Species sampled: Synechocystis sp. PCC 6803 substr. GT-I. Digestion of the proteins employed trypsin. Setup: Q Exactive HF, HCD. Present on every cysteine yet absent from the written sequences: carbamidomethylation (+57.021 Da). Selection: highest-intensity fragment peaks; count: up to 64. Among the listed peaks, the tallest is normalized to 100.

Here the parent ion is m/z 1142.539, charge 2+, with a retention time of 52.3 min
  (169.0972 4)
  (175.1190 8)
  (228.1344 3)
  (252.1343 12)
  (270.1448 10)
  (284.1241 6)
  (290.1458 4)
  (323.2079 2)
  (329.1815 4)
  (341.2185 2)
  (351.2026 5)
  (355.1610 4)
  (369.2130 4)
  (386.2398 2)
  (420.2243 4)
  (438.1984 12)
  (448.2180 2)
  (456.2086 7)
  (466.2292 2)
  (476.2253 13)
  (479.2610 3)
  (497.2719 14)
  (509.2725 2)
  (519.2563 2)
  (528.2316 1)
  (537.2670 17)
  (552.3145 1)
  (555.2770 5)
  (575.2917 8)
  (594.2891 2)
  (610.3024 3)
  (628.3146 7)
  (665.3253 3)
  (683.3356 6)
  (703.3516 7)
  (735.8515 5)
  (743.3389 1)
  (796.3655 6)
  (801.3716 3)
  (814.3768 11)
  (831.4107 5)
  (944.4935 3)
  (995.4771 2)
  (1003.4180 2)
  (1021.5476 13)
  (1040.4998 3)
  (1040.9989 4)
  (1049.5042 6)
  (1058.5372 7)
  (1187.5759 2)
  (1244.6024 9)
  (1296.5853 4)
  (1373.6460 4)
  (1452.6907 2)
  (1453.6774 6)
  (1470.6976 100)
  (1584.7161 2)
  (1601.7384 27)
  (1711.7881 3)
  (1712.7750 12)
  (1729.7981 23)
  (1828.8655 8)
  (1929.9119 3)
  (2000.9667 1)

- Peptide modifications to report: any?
  No reportable modification.

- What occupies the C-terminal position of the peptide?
  That is arginine (R).

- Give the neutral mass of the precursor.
  Neutral mass: 2283.063 Da; formula: (m/z − 1.00728) × 2.

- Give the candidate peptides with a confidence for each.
  DAPATVQMPEGENLQQVWDR (99%)

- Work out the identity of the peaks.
  169.0972 -> int AP, 175.1190 -> y1+, 228.1344 -> int VQ, 252.1343 -> int PAT-H2O, 270.1448 -> int PAT, 284.1241 -> b3+, 290.1458 -> y2+, 329.1815 -> int TVQ, 355.1610 -> b4+, 369.2130 -> int PATV, 438.1984 -> b5-H2O+, 456.2086 -> b5+, 476.2253 -> y3+, 497.2719 -> int PATVQ, 537.2670 -> b6-H2O+, 555.2770 -> b6+, 575.2917 -> y4+, 628.3146 -> int PATVQM, 665.3253 -> b7-H2O+, 683.3356 -> b7+, 703.3516 -> y5+, 735.8515 -> y12++, 796.3655 -> b8-H2O+, 801.3716 -> y13++, 814.3768 -> b8+, 831.4107 -> y6+, 944.4935 -> y7+, 1040.4998 -> y18-H2O++, 1040.9989 -> y18-NH3++, 1049.5042 -> y18++, 1058.5372 -> y8+, 1187.5759 -> y9+, 1244.6024 -> y10+, 1373.6460 -> y11+, 1452.6907 -> y12-H2O+, 1470.6976 -> y12+, 1584.7161 -> y13-NH3+, 1601.7384 -> y13+, 1711.7881 -> y14-H2O+, 1712.7750 -> y14-NH3+, 1729.7981 -> y14+, 1828.8655 -> y15+, 1929.9119 -> y16+

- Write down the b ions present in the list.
  b3, b4, b5, b6, b7 and b8.